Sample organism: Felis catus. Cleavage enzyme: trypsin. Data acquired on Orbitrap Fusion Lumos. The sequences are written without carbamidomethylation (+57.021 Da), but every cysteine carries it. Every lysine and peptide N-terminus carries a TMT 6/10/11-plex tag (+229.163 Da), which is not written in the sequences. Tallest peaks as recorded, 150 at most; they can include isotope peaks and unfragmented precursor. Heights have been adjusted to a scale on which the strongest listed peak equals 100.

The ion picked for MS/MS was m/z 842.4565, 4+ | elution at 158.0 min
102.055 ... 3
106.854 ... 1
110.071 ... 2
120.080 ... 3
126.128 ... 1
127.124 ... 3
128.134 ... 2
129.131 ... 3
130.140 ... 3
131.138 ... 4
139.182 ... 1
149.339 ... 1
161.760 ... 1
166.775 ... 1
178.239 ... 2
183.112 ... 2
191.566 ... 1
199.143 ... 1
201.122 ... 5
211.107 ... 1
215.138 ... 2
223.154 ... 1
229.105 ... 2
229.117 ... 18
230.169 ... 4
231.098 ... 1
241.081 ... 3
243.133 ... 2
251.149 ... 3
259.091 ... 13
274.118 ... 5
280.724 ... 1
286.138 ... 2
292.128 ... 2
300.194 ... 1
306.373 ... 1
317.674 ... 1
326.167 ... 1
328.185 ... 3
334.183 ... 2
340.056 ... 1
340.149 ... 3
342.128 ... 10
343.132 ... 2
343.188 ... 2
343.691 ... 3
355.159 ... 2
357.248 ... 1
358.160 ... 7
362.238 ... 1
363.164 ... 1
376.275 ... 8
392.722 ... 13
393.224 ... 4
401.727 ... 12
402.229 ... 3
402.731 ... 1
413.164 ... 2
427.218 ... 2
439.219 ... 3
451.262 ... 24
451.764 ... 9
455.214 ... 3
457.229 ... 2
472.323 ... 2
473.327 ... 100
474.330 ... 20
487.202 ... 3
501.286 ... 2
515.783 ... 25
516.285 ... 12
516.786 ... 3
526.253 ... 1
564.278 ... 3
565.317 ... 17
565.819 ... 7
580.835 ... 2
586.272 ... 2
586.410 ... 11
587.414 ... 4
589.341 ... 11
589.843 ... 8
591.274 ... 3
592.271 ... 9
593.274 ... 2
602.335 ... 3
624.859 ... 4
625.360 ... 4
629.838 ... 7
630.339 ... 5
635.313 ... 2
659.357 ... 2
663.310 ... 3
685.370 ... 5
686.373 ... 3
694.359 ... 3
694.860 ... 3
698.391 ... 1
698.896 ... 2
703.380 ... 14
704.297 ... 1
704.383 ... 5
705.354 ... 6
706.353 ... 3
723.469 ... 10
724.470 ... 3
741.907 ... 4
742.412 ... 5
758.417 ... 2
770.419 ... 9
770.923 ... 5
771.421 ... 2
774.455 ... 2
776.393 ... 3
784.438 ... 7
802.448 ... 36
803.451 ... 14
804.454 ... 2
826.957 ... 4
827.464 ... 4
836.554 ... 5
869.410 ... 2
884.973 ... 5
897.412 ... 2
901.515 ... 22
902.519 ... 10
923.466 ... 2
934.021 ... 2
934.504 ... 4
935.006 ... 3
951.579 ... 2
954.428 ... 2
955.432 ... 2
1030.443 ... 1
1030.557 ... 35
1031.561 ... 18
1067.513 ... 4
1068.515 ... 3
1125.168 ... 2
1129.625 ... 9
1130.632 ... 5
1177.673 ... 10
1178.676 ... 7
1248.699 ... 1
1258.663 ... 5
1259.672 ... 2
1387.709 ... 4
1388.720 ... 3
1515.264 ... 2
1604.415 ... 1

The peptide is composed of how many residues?
Its length is 27 residues.

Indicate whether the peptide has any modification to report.
No reportable modification.

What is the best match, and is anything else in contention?
AAETTVVEVEEIVDIGSFAPEDIHIPK [very high, 99%]

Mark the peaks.
E immonium = 102.055, H immonium = 110.071, F immonium = 120.080, reporter = 126.128, reporter = 127.124, reporter = 128.134, reporter = 129.131, reporter = 130.140, reporter = 131.138, internal TV-H2O = 183.112, internal VV = 199.143, internal TV = 201.122, internal VE-H2O = 211.107, internal EI-CO = 215.138, internal IH-CO = 223.154, internal VE = 229.117, whole tag = 230.169, internal ET = 231.098, internal EE-H2O = 241.081, internal EI = 243.133, internal IH = 251.149, internal EE = 259.091, internal GSF-H2O = 274.118, internal DIG = 286.138, internal GSF = 292.128, internal VVE = 328.185, internal EVE-H2O = 340.149, internal PED = 342.128, internal PED isotope = 343.132, internal EVE = 358.160, y4++ = 362.238, internal GSFA = 363.164, y1 = 376.275, internal APED = 413.164, internal PEDI = 455.214, internal VEVE = 457.229, y2 = 473.327, y2 isotope = 474.330, internal EVEE = 487.202, b3 = 501.286, y3 = 586.410, y3 isotope = 587.414, y8++ = 589.341, y8++ isotope = 589.843, internal PEDIH = 592.271, internal PEDIH isotope = 593.274, b4 = 602.335, y9++ = 624.859, y9++ isotope = 625.360, b5-H2O = 685.370, b5-H2O isotope = 686.373, y10++ = 698.391, y10++ isotope = 698.896, b5 = 703.380, b5 isotope = 704.383, internal PEDIHI = 705.354, internal PEDIHI isotope = 706.353, y4 = 723.469, y4 isotope = 724.470, y11++ = 741.907, y11++ isotope = 742.412, y12++ = 770.419, y12++ isotope = 770.923, y12++ 2nd isotope = 771.421, a6 = 774.455, b6-H2O = 784.438, b6 = 802.448, b6 isotope = 803.451, b6 2nd isotope = 804.454, y13++ = 826.957, y13++ isotope = 827.464, y5 = 836.554, b7 = 901.515, b7 isotope = 902.519, y6 = 951.579, b8 = 1030.557, b8 isotope = 1031.561, b9 = 1129.625, b9 isotope = 1130.632, y8 = 1177.673, y8 isotope = 1178.676, y9 = 1248.699, b10 = 1258.663, b10 isotope = 1259.672, b11 = 1387.709, b11 isotope = 1388.720